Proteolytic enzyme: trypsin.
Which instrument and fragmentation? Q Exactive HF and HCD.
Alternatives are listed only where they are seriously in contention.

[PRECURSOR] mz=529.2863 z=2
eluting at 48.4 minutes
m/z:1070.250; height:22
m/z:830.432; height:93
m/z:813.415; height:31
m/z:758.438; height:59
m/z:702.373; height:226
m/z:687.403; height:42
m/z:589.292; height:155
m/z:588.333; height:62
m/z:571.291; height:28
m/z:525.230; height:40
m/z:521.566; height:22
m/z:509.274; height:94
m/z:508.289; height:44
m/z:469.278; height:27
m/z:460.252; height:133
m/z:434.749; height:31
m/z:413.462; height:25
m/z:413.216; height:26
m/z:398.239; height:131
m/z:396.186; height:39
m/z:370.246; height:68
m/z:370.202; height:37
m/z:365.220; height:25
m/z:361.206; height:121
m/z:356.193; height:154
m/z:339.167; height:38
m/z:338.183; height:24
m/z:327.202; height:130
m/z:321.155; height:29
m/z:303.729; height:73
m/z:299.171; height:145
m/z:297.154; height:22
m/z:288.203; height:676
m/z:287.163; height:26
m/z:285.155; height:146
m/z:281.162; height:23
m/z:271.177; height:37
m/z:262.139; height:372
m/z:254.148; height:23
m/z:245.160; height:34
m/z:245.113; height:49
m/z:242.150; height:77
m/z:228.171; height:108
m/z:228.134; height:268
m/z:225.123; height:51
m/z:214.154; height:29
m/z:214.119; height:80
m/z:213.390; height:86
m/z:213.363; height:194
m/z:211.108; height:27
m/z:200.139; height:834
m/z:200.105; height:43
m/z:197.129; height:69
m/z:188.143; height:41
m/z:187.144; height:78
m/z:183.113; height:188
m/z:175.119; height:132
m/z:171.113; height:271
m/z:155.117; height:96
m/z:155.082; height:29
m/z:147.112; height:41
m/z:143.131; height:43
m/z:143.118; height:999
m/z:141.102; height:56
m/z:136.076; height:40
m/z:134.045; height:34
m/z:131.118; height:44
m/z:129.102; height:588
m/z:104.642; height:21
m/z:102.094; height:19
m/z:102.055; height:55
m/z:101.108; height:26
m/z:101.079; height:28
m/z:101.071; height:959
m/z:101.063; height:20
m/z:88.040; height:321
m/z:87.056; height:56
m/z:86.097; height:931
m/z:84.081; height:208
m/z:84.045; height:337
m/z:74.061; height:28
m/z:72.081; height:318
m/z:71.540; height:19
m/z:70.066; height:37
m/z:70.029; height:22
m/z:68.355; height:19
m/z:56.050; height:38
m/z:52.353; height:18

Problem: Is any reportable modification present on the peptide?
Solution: No.

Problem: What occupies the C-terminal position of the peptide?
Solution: It is arginine (R).

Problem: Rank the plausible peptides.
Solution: NLQLEGDLR
Est. probability: 99%

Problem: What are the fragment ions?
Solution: 84.045: E-H2O immonium, 86.097: L/I immonium, 87.056: a(1), 88.040: D immonium, 101.071: Q immonium, 102.055: E immonium, 175.119: y(1), 200.139: a(2), 211.108: b(2)-NH3, 228.134: b(2), 271.177: y(2)-NH3, 288.203: y(2), 338.183: b(3)-H2O, 339.167: b(3)-NH3, 356.193: b(3), 460.252: y(4), 469.278: b(4), 589.292: y(5), 702.373: y(6), 813.415: y(7)-NH3, 830.432: y(7)

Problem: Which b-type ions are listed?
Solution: b2, b3 and b4.

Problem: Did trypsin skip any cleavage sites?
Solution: None.

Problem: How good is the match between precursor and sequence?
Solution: Calculation gives m/z 529.2855, hence an error of +1.6 ppm.

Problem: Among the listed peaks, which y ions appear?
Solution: y1, y2, y4, y5, y6 and y7.